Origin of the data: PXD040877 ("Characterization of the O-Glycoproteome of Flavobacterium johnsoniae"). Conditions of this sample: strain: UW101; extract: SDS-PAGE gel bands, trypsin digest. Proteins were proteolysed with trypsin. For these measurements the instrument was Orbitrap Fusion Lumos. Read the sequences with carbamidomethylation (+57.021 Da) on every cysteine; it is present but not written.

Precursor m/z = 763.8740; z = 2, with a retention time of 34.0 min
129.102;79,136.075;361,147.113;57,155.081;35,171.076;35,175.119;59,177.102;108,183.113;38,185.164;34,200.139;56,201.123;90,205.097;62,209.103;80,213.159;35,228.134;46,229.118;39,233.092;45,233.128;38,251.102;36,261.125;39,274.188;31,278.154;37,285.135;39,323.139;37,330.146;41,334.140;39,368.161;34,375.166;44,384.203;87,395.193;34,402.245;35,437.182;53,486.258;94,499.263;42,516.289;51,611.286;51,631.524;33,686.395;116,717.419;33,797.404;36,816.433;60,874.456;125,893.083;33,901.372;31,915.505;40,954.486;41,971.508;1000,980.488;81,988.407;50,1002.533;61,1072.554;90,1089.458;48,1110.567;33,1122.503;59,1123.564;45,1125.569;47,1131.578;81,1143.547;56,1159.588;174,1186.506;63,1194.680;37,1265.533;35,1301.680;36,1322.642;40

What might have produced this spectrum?
GFYSTPGMGLNQVR (99%)

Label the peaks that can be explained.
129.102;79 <?>,136.075;361 <immonium Y>,147.113;57 <?>,155.081;35 <int. PG>,171.076;35 <?>,175.119;59 <y1>,177.102;108 <a2>,183.113;38 <?>,185.164;34 <?>,200.139;56 <int. LN-CO>,201.123;90 <?>,205.097;62 <b2>,209.103;80 <?>,213.159;35 <?>,228.134;46 <int. LN>,229.118;39 <?>,233.092;45 <int. YS-H2O>,233.128;38 <?>,251.102;36 <int. YS>,261.125;39 <?>,274.188;31 <y2>,278.154;37 <?>,285.135;39 <?>,323.139;37 <?>,330.146;41 <?>,334.140;39 <?>,368.161;34 <b3>,375.166;44 <?>,384.203;87 <?>,395.193;34 <?>,402.245;35 <y3>,437.182;53 <b4-H2O>,486.258;94 <y9++>,499.263;42 <y4-NH3>,516.289;51 <y4>,611.286;51 <?>,631.524;33 <?>,686.395;116 <y6>,717.419;33 <?>,797.404;36 <?>,816.433;60 <?>,874.456;125 <y8>,893.083;33 <?>,901.372;31 <?>,915.505;40 <?>,954.486;41 <y9-NH3>,971.508;1000 <y9>,980.488;81 <?>,988.407;50 <?>,1002.533;61 <?>,1072.554;90 <y10>,1089.458;48 <?>,1110.567;33 <?>,1122.503;59 <?>,1123.564;45 <?>,1125.569;47 <?>,1131.578;81 <?>,1143.547;56 <?>,1159.588;174 <y11>,1186.506;63 <?>,1194.680;37 <?>,1265.533;35 <?>,1301.680;36 <?>,1322.642;40 <y12>
Probable second peptide in the scan: VFHYGQAIFEGMK, 2+, precursor 763.88. Ions: 147.113 y1, 278.154 y2, 384.203 b3, 611.286 y5, 980.488 y9, 1143.547 y10